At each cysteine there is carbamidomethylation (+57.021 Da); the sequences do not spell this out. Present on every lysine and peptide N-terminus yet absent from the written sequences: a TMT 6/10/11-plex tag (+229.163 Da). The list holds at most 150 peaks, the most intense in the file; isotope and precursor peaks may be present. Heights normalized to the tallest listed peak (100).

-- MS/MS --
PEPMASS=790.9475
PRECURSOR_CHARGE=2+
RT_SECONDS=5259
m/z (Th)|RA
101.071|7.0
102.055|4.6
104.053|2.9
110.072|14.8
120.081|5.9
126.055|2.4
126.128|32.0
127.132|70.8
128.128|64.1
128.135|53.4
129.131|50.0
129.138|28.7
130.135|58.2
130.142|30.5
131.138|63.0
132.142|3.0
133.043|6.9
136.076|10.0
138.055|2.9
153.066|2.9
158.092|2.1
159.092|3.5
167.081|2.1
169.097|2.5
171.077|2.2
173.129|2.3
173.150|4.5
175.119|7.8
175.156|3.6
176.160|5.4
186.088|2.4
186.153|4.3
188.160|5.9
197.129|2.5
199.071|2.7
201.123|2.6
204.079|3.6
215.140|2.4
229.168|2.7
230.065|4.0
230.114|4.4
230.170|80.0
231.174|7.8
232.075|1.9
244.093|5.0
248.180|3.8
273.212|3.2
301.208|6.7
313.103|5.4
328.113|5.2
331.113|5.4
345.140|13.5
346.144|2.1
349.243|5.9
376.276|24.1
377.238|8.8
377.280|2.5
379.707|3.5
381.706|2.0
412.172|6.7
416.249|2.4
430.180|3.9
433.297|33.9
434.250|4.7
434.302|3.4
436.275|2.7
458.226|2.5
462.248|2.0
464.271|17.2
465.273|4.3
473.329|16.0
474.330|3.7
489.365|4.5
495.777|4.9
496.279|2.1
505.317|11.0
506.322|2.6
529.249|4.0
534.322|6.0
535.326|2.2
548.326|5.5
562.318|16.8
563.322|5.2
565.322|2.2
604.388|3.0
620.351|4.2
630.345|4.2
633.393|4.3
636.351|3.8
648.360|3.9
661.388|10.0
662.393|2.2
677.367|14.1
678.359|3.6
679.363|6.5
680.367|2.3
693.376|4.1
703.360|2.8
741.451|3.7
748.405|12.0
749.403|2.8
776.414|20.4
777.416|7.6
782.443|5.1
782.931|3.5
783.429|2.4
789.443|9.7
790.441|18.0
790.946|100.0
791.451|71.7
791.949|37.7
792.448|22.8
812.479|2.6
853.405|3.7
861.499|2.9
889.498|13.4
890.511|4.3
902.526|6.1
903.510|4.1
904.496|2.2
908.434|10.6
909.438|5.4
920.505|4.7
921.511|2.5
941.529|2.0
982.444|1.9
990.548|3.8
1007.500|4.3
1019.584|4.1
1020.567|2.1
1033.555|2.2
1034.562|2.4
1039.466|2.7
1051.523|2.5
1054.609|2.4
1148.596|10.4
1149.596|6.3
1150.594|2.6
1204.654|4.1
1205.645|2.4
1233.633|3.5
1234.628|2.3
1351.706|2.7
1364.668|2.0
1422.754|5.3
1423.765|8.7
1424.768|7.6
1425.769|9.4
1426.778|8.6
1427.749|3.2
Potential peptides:
#1 FGQVQLMDGK (99%)
PTMs: only the fixed ones
Formula: C65[13C]8H119N15[15N]2O19S
Calculated monoisotopic mass: 1579.8798 Da
Precursor mass error: +0.4 ppm
Bonds covered: 7 of 9
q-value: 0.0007
Taxon: Canis lupus
Observed mass: 1579.880 Da
Residues the ladder does not order: G2-Q3, Q5-L6
Peak assignments: Q immonium = 101.071; M immonium = 104.053; F immonium = 120.081; reporter ion = 126.128; reporter ion = 127.132; reporter ion = 128.128; reporter ion = 128.135; reporter ion = 129.131; reporter ion = 129.138; reporter ion = 130.135; reporter ion = 130.142; reporter ion = 131.138; reporter ion isotope = 132.142; intact tag = 230.170; intact tag isotope = 231.174; a1 = 349.243; y1 = 376.276; b1 = 377.238; y1 isotope = 377.280; b2-H2O = 416.249; y2 = 433.297; y2 isotope = 434.302; a3 = 534.322; a3 isotope = 535.326; y3 = 548.326; b3 = 562.318; b3 isotope = 563.322; a4 = 633.393; b4 = 661.388; b4 isotope = 662.393; y4 = 679.363; y4 isotope = 680.367; precursor^2 = 790.946; precursor^2 isotope = 791.451; precursor^2 2nd isotope = 791.949; precursor^2 3rd isotope = 792.448; b6 = 902.526; y6 = 920.505; y6 isotope = 921.511; y7 = 1019.584; b8 = 1148.596; b8 isotope = 1149.596; b8 2nd isotope = 1150.594; y9 = 1204.654

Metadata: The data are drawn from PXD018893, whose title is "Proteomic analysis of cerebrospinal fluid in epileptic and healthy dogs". Sample source (organism): Canis lupus familiaris. Conditions of this sample: material: cerebrospinal fluid. Enzyme used for proteolysis: trypsin. These spectra were measured on Q Exactive Plus.